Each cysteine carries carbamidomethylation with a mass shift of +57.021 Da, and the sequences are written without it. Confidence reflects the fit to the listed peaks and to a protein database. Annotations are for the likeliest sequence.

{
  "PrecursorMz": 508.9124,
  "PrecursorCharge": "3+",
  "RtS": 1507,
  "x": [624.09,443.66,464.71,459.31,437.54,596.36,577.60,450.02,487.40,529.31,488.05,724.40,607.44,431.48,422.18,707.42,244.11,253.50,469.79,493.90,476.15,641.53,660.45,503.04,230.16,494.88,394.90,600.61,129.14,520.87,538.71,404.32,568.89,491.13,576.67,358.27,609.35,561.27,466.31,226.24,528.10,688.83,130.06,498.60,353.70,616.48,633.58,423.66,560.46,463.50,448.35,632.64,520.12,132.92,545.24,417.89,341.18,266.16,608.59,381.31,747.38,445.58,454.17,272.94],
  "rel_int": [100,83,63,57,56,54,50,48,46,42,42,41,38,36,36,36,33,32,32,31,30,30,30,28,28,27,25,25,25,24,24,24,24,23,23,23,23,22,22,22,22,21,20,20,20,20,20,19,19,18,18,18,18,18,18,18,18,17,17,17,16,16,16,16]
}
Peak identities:
422.18: y3 +QM(+15.99)K
660.45: y5 +TH
394.90: y6 2+ +Q
520.12: y8 2+ +HI
577.60: y9 2+ +D
641.53: y10 2+ +K
244.11: b2 +DQ
487.40: b4 +KD
624.09: b5 +H
616.48: b10 2+
129.14: y1-H2O
503.04: precursor-H2O 3+
Sequence: DQKDHIQTHQM(+15.99)K
Confidence: secure, 99%
Molecular formula: C62H101N21O22S
Matched intensity: 23%
Measured neutral mass: 1523.715 Da

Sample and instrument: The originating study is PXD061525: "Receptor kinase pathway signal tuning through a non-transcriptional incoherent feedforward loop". The sample originates from Arabidopsis thaliana. Digest: trypsin. Acquired on Orbitrap Fusion. Fragment tolerance: 0.5 m/z.